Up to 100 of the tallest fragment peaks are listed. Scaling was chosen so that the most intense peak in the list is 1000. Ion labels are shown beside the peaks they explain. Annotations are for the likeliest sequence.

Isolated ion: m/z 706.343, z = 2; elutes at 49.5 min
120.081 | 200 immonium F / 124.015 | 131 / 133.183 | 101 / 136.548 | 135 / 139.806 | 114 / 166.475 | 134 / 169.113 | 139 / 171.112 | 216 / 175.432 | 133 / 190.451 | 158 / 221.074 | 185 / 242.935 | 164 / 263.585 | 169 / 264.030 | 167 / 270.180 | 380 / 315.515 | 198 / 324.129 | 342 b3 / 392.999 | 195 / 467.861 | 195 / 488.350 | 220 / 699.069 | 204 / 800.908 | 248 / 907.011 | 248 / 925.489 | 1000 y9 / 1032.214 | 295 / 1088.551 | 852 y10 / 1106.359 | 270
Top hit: EGHYFTFGVAGAR [uncertain, 60%] / none of these [uncertain, 40%]
Observed mass: 1410.671 Da

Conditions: The sample comes from Candidatus Thiodictyon syntrophicum str. Cad16. Conditions of this sample: strain: Cad16T; genome: GCA_002813775.1; material: cells from in situ dialysis bag culture; medium: autotrophic Pfennig's medium II; setting: Lake Cadagno chemocline, in situ. Enzyme used for proteolysis: trypsin. Acquisition details: instrument Q Exactive, fragmentation HCD.